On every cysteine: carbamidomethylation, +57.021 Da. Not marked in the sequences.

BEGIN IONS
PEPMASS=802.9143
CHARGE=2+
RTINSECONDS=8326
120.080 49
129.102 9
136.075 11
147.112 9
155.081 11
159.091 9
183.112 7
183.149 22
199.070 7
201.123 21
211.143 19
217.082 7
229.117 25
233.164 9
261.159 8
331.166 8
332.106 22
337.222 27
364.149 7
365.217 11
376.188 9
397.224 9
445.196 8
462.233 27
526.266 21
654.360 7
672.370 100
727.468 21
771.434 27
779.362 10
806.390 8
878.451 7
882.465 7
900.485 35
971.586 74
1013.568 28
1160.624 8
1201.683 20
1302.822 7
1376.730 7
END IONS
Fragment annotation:
147.112  y1
462.233  y3
672.370  y5
771.434  y6
900.485  y7
1013.568  y8
1160.624  y9
1376.730  y11
229.117  b2
445.196  b4
129.102  y1-H2O
654.360  y5-H2O
882.465  y7-H2O
201.123  a2
183.149  PL-CO internal
199.070  DT-H2O internal
211.143  PL internal
217.082  DT internal
233.164  FI-CO internal
261.159  FI internal
332.106  DTD internal
364.149  TDF internal
376.188  DFI internal
397.224  PLW internal
526.266  PLWE internal
120.080  immonium F
159.091  immonium W
Likeliest peptide: LDTDFIEVPLWEK
Certainty: 99%
Calculated mass: 1603.8134 Da | Intensity explained: 70% | Bond coverage: 8 of 12 | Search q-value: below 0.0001 | Measured neutral mass: 1603.814 Da | Stretches of unproven order: L1-D2, T3-D4, P9-L10, W11-E12

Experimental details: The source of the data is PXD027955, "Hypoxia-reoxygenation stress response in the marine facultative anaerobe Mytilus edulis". The sample analysed here came from Mytilus edulis. The sample: material: digestive gland mitochondria; extract: phosphoprotein enrichment; treatment: normoxic control. Peptides were generated by digestion with trypsin. Acquired on Q Exactive.